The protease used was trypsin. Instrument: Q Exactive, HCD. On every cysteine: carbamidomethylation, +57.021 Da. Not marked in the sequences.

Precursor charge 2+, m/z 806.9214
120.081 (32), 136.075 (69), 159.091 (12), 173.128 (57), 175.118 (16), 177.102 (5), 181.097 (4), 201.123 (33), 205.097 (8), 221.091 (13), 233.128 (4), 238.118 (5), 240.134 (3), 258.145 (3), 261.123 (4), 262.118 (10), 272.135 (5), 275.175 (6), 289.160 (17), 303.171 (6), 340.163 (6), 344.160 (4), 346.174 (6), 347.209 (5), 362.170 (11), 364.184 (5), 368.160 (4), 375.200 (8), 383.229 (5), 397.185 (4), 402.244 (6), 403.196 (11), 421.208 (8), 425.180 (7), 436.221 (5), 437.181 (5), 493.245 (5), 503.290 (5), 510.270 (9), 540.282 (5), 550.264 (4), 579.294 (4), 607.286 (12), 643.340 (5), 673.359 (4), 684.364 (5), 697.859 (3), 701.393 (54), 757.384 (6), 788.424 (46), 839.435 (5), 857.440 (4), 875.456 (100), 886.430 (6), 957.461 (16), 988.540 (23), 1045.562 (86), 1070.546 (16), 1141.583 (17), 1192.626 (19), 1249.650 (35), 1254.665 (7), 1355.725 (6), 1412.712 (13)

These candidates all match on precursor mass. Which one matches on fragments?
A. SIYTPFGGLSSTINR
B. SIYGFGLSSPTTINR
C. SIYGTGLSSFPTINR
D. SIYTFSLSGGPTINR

B, namely SIYGFGLSSPTTINR. Looking at matched b and y ions, we get 8 for A, 15 for B, 10 for C and 8 for D.

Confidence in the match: confident, 99%
Fragment ions: 175.118 -> y1, 289.160 -> y2, 402.244 -> y3, 503.290 -> y4, 701.393 -> y6, 788.424 -> y7, 875.456 -> y8, 988.540 -> y9, 1045.562 -> y10, 1192.626 -> y11, 1249.650 -> y12, 1412.712 -> y13, 201.123 -> b2, 364.184 -> b3, 421.208 -> b4, 272.135 -> y2-NH3, 684.364 -> y6-NH3, 857.440 -> y8-H2O, 697.859 -> y13-H2O^2, 346.174 -> b3-H2O, 403.196 -> b4-H2O, 550.264 -> b5-H2O, 607.286 -> b6-H2O, 173.128 -> a2, 177.102 -> int GF-CO, 205.097 -> int GF, 221.091 -> int YG, 240.134 -> int GLS-H2O, 258.145 -> int GLS, 262.118 -> int GFG, 368.160 -> int YGF, 375.200 -> int GFGL, 425.180 -> int YGFG, 120.081 -> imm(F), 136.075 -> imm(Y)